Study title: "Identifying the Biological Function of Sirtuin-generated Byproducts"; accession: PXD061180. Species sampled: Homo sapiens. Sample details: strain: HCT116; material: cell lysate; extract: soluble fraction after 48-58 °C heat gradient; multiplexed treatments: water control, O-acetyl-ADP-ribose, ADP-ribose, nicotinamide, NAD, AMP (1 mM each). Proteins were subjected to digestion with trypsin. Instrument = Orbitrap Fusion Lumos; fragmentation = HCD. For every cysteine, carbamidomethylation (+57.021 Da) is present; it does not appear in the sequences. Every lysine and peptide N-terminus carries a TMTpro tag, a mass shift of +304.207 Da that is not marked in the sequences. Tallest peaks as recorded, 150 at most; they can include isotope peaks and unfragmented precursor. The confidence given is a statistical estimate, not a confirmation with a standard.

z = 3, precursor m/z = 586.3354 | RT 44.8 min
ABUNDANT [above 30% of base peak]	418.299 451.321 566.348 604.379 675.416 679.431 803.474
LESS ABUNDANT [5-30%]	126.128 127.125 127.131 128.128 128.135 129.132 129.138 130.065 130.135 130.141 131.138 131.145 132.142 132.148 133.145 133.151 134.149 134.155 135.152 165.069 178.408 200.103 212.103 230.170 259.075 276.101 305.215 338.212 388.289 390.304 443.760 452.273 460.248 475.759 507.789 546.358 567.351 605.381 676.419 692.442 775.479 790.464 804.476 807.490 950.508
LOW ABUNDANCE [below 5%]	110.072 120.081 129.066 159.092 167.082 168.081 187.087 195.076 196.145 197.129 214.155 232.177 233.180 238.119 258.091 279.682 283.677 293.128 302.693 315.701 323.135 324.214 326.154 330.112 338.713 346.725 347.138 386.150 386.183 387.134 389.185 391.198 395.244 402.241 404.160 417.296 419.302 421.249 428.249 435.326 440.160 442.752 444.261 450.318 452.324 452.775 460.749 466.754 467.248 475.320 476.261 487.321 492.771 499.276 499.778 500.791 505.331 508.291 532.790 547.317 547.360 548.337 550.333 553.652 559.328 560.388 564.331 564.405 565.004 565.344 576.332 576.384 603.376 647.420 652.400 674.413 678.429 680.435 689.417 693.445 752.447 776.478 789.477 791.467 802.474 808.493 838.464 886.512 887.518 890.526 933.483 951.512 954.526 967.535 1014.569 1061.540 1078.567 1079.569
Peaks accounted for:
ion	m/z
reporter	126.128
reporter	127.125
reporter	127.131
reporter	128.128
reporter	128.135
reporter	129.132
reporter	129.138
reporter	130.135
reporter	130.141
reporter	131.138
reporter	131.145
reporter	132.142
reporter	132.148
reporter	133.145
reporter	133.151
reporter	134.149
reporter	134.155
reporter	135.152
Imm-W	159.092
int(AQ)	200.103
int(QM(ox))	276.101
y2 2+	283.677
cleaved tag	305.215
int(AQM(ox))	347.138
int(WAQ)	386.183
int(M(ox)QI)	389.185
a1	390.304
y4-H2O 2+	395.244
int(QM(ox)Q)	404.160
b1	418.299
b1 isotope	419.302
y1	451.321
y1 isotope	452.324
y6-H2O 2+	532.790
y2-H2O	548.337
precursor-CH4SO 3+	565.004
y2	566.348
y2 isotope	567.351
a2	576.384
b2	604.379
b2 isotope	605.381
a3	647.420
b3	675.416
b3 isotope	676.419
y3	679.431
y3 isotope	680.435
a4	775.479
a4 isotope	776.478
y4-H2O	789.477
y4-NH3	790.464
y4-NH3 isotope	791.467
b4	803.474
b4 isotope	804.476
y4	807.490
y4 isotope	808.493
b5-CH4SO	886.512
b5-CH4SO isotope	887.518
y5-CH4SO	890.526
b5-NH3	933.483
b5	950.508
b5 isotope	951.512
y5	954.526
b6-CH4SO	1014.569
b6-NH3	1061.540
b6	1078.567
b6 isotope	1079.569
What it could be: {"LWAQM(ox)QIDK": "99%"}
Modifications: oxidation on M5
Elemental formula: C67[13C]14H131N15[15N]4O21S
Precursor error: +0.3 ppm
Protein: Ran-binding protein 3 (RANBP3, Q9H6Z4)
Position in protein: 459-467
Observed mass: 1755.984 Da